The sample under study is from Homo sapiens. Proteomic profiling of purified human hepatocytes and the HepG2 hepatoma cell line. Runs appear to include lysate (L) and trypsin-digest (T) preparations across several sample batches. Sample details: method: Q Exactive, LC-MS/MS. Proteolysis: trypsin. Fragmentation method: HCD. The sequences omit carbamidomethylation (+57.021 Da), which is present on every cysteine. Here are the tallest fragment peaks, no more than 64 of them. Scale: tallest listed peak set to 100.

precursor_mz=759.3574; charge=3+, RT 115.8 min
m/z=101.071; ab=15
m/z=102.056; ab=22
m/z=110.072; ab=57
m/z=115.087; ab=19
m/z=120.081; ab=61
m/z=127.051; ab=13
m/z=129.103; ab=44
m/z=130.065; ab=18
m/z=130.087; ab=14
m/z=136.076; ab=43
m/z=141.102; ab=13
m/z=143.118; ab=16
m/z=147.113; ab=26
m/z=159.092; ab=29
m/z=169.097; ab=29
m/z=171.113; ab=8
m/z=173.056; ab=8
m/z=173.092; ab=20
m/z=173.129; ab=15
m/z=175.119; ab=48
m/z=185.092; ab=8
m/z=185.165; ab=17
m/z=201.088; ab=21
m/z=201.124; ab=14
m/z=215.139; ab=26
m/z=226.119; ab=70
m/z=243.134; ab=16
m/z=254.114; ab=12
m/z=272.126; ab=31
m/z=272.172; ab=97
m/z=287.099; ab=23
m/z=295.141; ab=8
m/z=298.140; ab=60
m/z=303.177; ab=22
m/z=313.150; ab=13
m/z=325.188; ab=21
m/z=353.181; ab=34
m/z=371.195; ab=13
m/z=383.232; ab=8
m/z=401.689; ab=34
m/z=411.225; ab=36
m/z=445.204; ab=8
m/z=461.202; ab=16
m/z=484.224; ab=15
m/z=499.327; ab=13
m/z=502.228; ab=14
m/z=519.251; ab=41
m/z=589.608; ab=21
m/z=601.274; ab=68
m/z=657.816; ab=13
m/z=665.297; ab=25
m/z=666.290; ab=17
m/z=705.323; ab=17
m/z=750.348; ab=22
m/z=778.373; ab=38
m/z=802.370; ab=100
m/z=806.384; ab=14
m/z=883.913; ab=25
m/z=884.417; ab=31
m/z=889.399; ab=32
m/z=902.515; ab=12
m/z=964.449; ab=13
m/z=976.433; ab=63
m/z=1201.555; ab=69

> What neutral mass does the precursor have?
With 1.00728 as the proton mass, (m/z − 1.00728) × 3 = 2275.050 Da.

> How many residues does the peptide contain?
21 residues.

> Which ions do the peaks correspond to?
- 175.119: y1
- 303.177: y2
- 519.251: y4
- 705.323: y6
- 802.370: y7
- 401.689: y7^2+
- 889.399: y8
- 445.204: y8^2+
- 976.433: y9
- 1201.555: y11
- 601.274: y11^2+
- 657.816: y12^2+
- 806.384: y15^2+
- 201.088: b2
- 272.126: b3
- 371.195: b4
- 502.228: b5
- 665.297: b6
- 254.114: b3-18
- 353.181: b4-18
- 484.224: b5-18
- 102.056: a1
- 173.092: a2
- 141.102: internal PA-28
- 143.118: internal AV-28
- 169.097: internal PA
- 171.113: internal AV
- 185.092: internal SP
- 215.139: internal EL-28
- 226.119: internal PQ
- 243.134: internal EL
- 295.141: internal PQS-18
- 298.140: internal PAE
- 313.150: internal PQS
- 411.225: internal PAEL
- 461.202: internal YPAE
- 101.071: Q immonium
- 136.076: Y immonium

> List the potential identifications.
EAAVMYPAELPQSSPADSEQR
Probability: 0.99